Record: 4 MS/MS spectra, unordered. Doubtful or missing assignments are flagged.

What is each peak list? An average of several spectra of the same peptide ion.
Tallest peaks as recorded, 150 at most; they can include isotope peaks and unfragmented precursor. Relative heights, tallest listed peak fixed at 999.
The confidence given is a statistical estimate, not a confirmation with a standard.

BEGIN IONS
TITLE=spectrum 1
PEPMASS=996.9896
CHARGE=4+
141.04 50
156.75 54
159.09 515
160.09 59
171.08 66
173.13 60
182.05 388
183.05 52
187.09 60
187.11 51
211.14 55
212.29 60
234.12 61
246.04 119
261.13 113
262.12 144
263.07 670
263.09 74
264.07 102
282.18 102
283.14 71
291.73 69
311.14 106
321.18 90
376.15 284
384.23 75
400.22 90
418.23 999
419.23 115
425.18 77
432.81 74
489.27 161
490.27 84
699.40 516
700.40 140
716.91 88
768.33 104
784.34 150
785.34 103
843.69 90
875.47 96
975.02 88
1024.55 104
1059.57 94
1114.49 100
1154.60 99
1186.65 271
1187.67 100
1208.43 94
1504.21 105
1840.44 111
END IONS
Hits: {"DM[Oxidation]IFNFYFDVWGQGTTVTVSSASTKGPSVFPLAPSSK": 0.60}
Peak labels: 321.18 = y3, 418.23 = y4, 489.27 = y5, 699.40 = y7, 1186.65 = y12, 263.07 = b2, 376.15 = b3, 784.34 = b6, 400.22 = y4-H2O, 187.11 = int VS, 211.14 = int PL, 234.12 = int FN-CO, 261.13 = int M[Oxidation]I, 262.12 = int FN, 282.18 = int PLA, 283.14 = int FY-CO, 311.14 = int FY, 384.23 = int TKGP, 425.18 = int NFY, 159.09 = imm W, 160.09 = imm W isotope, 264.07 = b2 isotope, 419.23 = y4 isotope, 490.27 = y5 isotope, 700.40 = y7 isotope, 785.34 = b6 isotope, 1187.67 = y12 isotope

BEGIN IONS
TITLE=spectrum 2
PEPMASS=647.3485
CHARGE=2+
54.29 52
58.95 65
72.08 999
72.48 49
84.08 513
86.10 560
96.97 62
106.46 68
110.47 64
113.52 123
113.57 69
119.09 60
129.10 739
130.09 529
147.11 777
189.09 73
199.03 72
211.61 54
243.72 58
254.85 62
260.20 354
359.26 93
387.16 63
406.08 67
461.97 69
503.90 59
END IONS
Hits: {"DTSK[Hex]NQVVLK": 0.90}
Theoretical neutral mass: 1292.6824 Da
Peak labels: 147.11 = y1, 260.20 = y2, 359.26 = y3, 129.10 = y1-H2O, 130.09 = y1-NH3, 189.09 = a2, 72.08 = imm V, 84.08 = imm K-NH3, 86.10 = imm L/I

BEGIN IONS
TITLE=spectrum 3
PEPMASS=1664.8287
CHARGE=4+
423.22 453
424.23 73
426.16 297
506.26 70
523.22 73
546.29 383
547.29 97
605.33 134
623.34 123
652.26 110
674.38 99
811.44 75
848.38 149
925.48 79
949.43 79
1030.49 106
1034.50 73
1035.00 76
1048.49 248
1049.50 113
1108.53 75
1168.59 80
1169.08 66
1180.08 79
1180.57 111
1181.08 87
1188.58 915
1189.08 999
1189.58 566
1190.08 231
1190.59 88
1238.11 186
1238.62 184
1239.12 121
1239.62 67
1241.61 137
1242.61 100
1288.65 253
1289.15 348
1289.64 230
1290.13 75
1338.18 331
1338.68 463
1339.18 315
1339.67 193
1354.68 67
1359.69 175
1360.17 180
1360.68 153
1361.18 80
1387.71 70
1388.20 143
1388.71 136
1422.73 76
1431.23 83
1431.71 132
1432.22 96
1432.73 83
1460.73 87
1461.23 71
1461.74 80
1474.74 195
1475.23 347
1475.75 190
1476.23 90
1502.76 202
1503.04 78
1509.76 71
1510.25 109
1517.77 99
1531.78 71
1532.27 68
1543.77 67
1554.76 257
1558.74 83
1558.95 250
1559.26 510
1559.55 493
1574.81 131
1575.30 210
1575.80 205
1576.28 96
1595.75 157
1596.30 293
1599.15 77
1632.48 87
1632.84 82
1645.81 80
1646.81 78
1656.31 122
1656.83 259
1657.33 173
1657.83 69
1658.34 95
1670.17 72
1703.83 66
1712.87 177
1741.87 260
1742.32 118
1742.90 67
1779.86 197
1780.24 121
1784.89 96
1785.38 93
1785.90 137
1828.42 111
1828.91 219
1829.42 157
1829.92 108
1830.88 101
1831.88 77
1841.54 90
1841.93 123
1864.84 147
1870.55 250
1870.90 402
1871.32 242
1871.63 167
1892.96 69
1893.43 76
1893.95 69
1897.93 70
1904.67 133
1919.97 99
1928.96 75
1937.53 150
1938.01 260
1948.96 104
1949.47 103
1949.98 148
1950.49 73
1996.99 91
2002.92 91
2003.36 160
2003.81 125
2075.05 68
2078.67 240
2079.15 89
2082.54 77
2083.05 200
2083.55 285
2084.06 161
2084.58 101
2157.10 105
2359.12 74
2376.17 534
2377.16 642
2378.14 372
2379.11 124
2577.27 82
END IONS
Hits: {"DYFPEPVTVSWNSGALTSGVHTFPAVLQSSGLYSLSSVVTVPSSSLGTQTYICNVNHKPSNTK": 0.90}
Theoretical neutral mass: 6655.2857 Da
Peak labels: 546.29 = y5, 674.38 = y6, 811.44 = y7, 925.48 = y8, 1241.61 = y11, 1354.68 = y12, 2376.17 = y22, 1188.58 = y22^2, 1238.11 = y23^2, 1288.65 = y24^2, 1338.18 = y25^2, 1387.71 = y26^2, 1431.23 = y27^2, 1474.74 = y28^2, 1574.81 = y30^2, 1656.31 = y31^2, 1712.87 = y32^2, 1784.89 = y34^2, 1948.96 = y37^2, 2082.54 = y40^2, 426.16 = b3, 523.22 = b4, 652.26 = b5, 848.38 = b7, 949.43 = b8, 1048.49 = b9, 1864.84 = b17, 1830.88 = y16-NH3, 2359.12 = y22-NH3, 1422.73 = y27-NH3^2, 1703.83 = y32-H2O^2, 1030.49 = b9-H2O, 423.22 = int PEPV, 506.26 = int QTYI, 623.34 = int PEPVTV, 424.23 = int PEPV isotope, 547.29 = y5 isotope, 1049.50 = b9 isotope, 1189.08 = y22^2 isotope, 1189.58 = y22^2 2nd isotope, 1190.08 = y22^2 3rd isotope, 1238.62 = y23^2 isotope, 1239.12 = y23^2 2nd isotope, 1239.62 = y23^2 3rd isotope, 1242.61 = y11 isotope, 1289.15 = y24^2 isotope, 1289.64 = y24^2 2nd isotope, 1290.13 = y24^2 3rd isotope, 1338.68 = y25^2 isotope, 1339.18 = y25^2 2nd isotope, 1339.67 = y25^2 3rd isotope, 1388.20 = y26^2 isotope, 1388.71 = y26^2 2nd isotope, 1431.71 = y27^2 isotope, 1432.22 = y27^2 2nd isotope, 1432.73 = y27^2 3rd isotope, 1475.23 = y28^2 isotope, 1475.75 = y28^2 2nd isotope, 1476.23 = y28^2 3rd isotope, 1575.30 = y30^2 isotope, 1575.80 = y30^2 2nd isotope, 1576.28 = y30^2 3rd isotope, 1656.83 = y31^2 isotope, 1657.33 = y31^2 2nd isotope, 1657.83 = y31^2 3rd isotope, 1785.38 = y34^2 isotope, 1785.90 = y34^2 2nd isotope, 1831.88 = y16-NH3 isotope, 1949.47 = y37^2 isotope, 1949.98 = y37^2 2nd isotope, 1950.49 = y37^2 3rd isotope, 2083.05 = y40^2 isotope, 2083.55 = y40^2 2nd isotope, 2084.06 = y40^2 3rd isotope, 2377.16 = y22 isotope, 2378.14 = y22 2nd isotope, 2379.11 = y22 3rd isotope

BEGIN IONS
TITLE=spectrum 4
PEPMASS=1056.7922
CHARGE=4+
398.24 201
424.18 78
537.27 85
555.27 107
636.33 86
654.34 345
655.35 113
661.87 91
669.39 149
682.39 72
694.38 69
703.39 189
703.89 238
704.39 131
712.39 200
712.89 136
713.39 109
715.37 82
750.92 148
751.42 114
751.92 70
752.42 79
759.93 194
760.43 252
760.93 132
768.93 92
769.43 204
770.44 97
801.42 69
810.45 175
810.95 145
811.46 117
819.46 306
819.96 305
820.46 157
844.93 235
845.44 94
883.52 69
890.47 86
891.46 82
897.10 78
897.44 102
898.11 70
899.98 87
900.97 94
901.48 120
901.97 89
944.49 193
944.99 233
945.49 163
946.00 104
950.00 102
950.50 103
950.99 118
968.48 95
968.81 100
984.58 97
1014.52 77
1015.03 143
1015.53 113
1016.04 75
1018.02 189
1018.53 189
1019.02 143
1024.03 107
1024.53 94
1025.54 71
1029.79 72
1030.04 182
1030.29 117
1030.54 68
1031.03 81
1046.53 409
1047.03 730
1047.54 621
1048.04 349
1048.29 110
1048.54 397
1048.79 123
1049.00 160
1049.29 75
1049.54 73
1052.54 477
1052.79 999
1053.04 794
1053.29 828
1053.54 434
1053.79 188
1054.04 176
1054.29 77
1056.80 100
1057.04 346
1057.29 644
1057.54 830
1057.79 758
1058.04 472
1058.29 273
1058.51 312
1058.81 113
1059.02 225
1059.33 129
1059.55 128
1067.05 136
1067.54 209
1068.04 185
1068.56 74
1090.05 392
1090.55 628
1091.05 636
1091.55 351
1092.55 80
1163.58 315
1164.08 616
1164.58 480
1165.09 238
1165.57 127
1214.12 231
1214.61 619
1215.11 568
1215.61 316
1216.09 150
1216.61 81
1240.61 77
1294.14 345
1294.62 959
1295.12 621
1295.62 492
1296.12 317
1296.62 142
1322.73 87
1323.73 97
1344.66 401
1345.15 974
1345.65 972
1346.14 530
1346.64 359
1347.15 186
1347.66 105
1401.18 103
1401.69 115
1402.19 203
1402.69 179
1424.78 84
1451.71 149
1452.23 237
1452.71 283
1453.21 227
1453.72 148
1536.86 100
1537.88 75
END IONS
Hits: {"ESGPALVKPTQTLTLTC[Carbamidomethyl]TFSGFSLSTAGM[Oxidation]SVGWIRQPPGK": 0.98}
Theoretical neutral mass: 4223.1395 Da
Peak labels: 398.24 = y4, 682.39 = y6, 900.97 = y17^2, 944.49 = y18^2, 1018.02 = y19^2, 1046.53 = y20^2, 1090.05 = y21^2, 1163.58 = y22^2, 1214.12 = y23^2, 1294.14 = y24^2, 1344.66 = y25^2, 1401.18 = y26^2, 1451.71 = y27^2, 1024.53 = y39^4, 555.27 = b6, 654.34 = b7, 1322.73 = b13, 661.87 = b13^2, 712.39 = b14^2, 1536.86 = b15, 768.93 = b15^2, 819.46 = b16^2, 950.00 = b18^2, 1067.05 = b20^2, 1058.04 = y21-CH4SO^2, 424.18 = b5-H2O, 537.27 = b6-H2O, 636.33 = b7-H2O, 703.39 = b14-H2O^2, 703.89 = b14-NH3^2, 759.93 = b15-H2O^2, 760.43 = b15-NH3^2, 810.45 = b16-H2O^2, 890.47 = b17-H2O^2, 1014.52 = b19-H2O^2, 1015.03 = b19-NH3^2, 1052.54 = precursor-NH3^4, 1056.80 = precursor^4, 655.35 = b7 isotope, 704.39 = b14-NH3^2 isotope, 712.89 = b14^2 isotope, 713.39 = b14^2 2nd isotope, 760.93 = b15-NH3^2 isotope, 810.95 = b16-H2O^2 isotope, 811.46 = b16-H2O^2 2nd isotope, 819.96 = b16^2 isotope, 820.46 = b16^2 2nd isotope, 901.48 = y17^2 isotope, 901.97 = y17^2 2nd isotope, 944.99 = y18^2 isotope, 945.49 = y18^2 2nd isotope, 946.00 = y18^2 3rd isotope, 950.50 = b18^2 isotope, 950.99 = b18^2 2nd isotope, 1015.53 = b19-NH3^2 isotope, 1016.04 = b19-NH3^2 2nd isotope, 1018.53 = y19^2 isotope, 1019.02 = y19^2 2nd isotope, 1047.03 = y20^2 isotope, 1047.54 = y20^2 2nd isotope, 1048.04 = y20^2 3rd isotope, 1052.79 = precursor-NH3^4 isotope, 1053.04 = precursor-NH3^4 2nd isotope, 1053.29 = precursor-NH3^4 3rd isotope, 1057.04 = precursor^4 isotope, 1057.29 = precursor^4 2nd isotope, 1057.54 = precursor^4 3rd isotope, 1067.54 = b20^2 isotope, 1068.04 = b20^2 2nd isotope, 1068.56 = b20^2 3rd isotope, 1090.55 = y21^2 isotope, 1091.05 = y21^2 2nd isotope, 1091.55 = y21^2 3rd isotope, 1164.08 = y22^2 isotope, 1164.58 = y22^2 2nd isotope, 1165.09 = y22^2 3rd isotope, 1214.61 = y23^2 isotope, 1215.11 = y23^2 2nd isotope, 1215.61 = y23^2 3rd isotope, 1294.62 = y24^2 isotope, 1295.12 = y24^2 2nd isotope, 1295.62 = y24^2 3rd isotope, 1323.73 = b13 isotope, 1345.15 = y25^2 isotope, 1345.65 = y25^2 2nd isotope, 1346.14 = y25^2 3rd isotope, 1401.69 = y26^2 isotope, 1402.19 = y26^2 2nd isotope, 1402.69 = y26^2 3rd isotope, 1452.23 = y27^2 isotope, 1452.71 = y27^2 2nd isotope, 1453.21 = y27^2 3rd isotope, 1537.88 = b15 isotope

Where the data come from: Frag. method: HCD.